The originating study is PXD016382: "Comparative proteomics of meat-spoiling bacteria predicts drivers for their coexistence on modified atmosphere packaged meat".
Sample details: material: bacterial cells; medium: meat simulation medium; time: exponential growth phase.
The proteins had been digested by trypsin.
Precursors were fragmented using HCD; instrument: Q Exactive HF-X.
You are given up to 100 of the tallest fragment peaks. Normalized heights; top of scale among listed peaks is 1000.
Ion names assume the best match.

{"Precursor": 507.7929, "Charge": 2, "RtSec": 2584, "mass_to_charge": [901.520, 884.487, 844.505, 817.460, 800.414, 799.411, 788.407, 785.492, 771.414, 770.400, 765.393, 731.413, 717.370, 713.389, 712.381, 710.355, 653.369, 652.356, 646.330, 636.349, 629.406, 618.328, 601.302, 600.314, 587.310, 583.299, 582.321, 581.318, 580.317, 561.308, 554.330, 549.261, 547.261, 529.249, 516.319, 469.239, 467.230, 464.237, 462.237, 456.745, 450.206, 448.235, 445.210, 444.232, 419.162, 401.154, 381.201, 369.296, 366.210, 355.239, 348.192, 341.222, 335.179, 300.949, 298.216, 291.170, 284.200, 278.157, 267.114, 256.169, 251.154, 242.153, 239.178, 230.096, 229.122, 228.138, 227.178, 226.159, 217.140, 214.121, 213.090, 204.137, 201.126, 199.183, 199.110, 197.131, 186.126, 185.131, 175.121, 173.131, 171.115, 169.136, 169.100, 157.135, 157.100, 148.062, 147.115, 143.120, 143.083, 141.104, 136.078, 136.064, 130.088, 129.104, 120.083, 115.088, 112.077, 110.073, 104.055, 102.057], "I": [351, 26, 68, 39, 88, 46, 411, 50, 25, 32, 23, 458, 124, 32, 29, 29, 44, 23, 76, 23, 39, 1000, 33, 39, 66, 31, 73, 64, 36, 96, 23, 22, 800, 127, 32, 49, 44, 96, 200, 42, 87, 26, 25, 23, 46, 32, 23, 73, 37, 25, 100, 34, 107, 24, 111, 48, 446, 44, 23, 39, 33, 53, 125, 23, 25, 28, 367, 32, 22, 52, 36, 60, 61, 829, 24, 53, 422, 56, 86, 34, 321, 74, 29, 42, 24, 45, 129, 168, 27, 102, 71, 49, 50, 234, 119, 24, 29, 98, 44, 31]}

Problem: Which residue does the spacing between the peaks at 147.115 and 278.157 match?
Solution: Measured gap 131.042 versus residue mass 131.040: a match to methionine (M).

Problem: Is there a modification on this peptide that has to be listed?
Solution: Yes (deamidation on N7).

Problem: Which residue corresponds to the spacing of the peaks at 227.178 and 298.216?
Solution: For a gap of 71.038, the match is alanine (A), with residue mass 71.037.

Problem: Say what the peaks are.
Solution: 147.115 y1+, 278.157 y2+, 335.179 y3+, 450.206 y4+, 547.261 y5+, 646.330 y6+, 717.370 y7+, 788.407 y8+, 227.178 b2+, 298.216 b3+, 129.104 y1-H2O+, 130.088 y1-NH3+, 199.183 a2+, 242.153 int AAV, 256.169 int LAA, 355.239 int LAAV, 401.154 int PN[Deamidated]GM, 104.055 M immonium

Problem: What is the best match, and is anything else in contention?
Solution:
1. LLAAVPN[Deamidated]GMK [confident]